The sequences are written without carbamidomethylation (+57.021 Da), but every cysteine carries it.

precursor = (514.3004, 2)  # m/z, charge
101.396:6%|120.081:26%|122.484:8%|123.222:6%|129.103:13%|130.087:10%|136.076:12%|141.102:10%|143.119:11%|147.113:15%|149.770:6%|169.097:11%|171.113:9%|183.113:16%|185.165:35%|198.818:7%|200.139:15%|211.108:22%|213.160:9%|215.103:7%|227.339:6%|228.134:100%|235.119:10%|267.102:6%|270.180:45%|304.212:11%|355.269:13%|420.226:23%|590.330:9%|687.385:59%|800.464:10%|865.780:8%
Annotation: y1-H2O = 129.103, y1-NH3 = 130.087, internal PA-CO = 141.102, internal AV-CO = 143.119, y1 = 147.113, internal PA = 169.097, internal AV = 171.113, a2 = 200.139, b2-NH3 = 211.108, b2 = 228.134, y3 = 420.226, y5 = 590.330, y6 = 687.385, y7 = 800.464
Assignment: LNLPAVSWK
Estimated confidence: confident
Modified residues: none
Formula: C49H78N12O12
Calculated mass: 1026.5862 Da
Precursor error: +0.0 ppm
Backbone bonds with an ion: 5 of 8
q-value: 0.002
Protein match: Catenin alpha-1 (CTNNA1, P35221)
Location: 852-860
Neutral mass: 1026.586 Da
Peptide ends: one end was not made by the enzyme

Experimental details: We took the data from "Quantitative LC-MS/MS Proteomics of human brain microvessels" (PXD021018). Species sampled: Homo sapiens. The sample: material: brain microvessels; extract: tryptic peptides (FASP). Digest: trypsin. Recorded with HCD fragmentation (instrument: Q Exactive HF).